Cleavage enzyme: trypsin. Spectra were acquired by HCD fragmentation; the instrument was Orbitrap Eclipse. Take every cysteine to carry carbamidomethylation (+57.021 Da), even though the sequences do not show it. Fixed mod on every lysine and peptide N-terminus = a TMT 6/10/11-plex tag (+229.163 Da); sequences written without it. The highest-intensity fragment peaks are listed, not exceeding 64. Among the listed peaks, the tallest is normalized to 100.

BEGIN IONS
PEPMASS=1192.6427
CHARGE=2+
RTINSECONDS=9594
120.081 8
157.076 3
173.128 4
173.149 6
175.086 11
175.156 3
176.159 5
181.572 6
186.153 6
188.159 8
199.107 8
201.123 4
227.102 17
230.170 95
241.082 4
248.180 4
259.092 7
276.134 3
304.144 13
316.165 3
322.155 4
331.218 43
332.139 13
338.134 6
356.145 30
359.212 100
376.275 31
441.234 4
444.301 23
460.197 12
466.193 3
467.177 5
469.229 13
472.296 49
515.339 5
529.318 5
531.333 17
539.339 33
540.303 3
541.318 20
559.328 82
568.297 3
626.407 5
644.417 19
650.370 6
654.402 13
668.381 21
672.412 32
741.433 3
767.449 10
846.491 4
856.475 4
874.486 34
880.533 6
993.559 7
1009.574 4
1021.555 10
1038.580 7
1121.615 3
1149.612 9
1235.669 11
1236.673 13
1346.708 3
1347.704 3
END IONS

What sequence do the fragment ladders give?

A neutral mass of 2383.271 Da follows from the precursor at m/z 1192.6427 with charge 2+.

Reading the y ions from the C-terminus, with water plus a proton (19.018) as the start:
y1 376.275: +357.257 = K(+229.16)
y2 539.339: +163.064 = Y
y3 668.381: +129.042 = E
y4 767.449: +99.068 = V
y5 880.533: +113.084 = L/I
y6 1009.574: +129.041 = E
y8 1235.669: +226.095 = maybe E + P; order not shown
Step from the final y ion to the whole peptide (MH+): 1148.61 = a stretch of undetermined residues

b ions, from the N-terminus, starting at a proton (1.007):
b1 359.212: +358.205 = E with the terminal +229.16
b2 472.296: +113.084 = L/I
b3 559.328: +87.032 = S
b4 672.412: +113.084 = L/I
b? 874.486: +202.074 = maybe A + M, or D + S; order not shown
b? 1021.555: +147.069 = F
b? 1149.612: +128.057 = Q

That gives ELSL[gap 202.074]FQ[gap 226.095]ELVEYK; these steps do not settle the rest. Each L may be isoleucine.

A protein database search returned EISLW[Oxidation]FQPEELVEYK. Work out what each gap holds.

The gap of 202.074 is W[Oxidation], calculated 202.074.
The gap of 226.095 is PE, calculated 226.095.
Its calculated mass is 2383.272 Da, and the precursor gives 2383.271.

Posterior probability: 90%
Matched peaks:
b1: 359.212
cleaved tag: 230.170
b3: 559.328
b2: 472.296
a1: 331.218
b5: 874.486
y2: 539.339
b4: 672.412
y1: 376.275
int PEE: 356.145
a2: 444.301
y3: 668.381
b3-H2O: 541.318
a4: 644.417
int PE: 227.102
a3: 531.333
y8 iso1: 1236.673
int PEEL: 469.229
b4-H2O: 654.402
y8: 1235.669
y4: 767.449
b6: 1021.555
b7: 1149.612
Imm-F: 120.081
int PE-CO: 199.107
int EE: 259.092
a6: 993.559
y3-H2O: 650.370
y5: 880.533
int PEE-H2O: 338.134
b5-H2O: 856.475
int IS-CO: 173.128
int IS: 201.123
a5: 846.491
y6: 1009.574
int EE-H2O: 241.082
int PEELV: 568.297
a7: 1121.615
int LW[Oxidation]: 316.165
int FQ: 276.134
y9-NH3 iso1: 1347.704
y9-NH3: 1346.708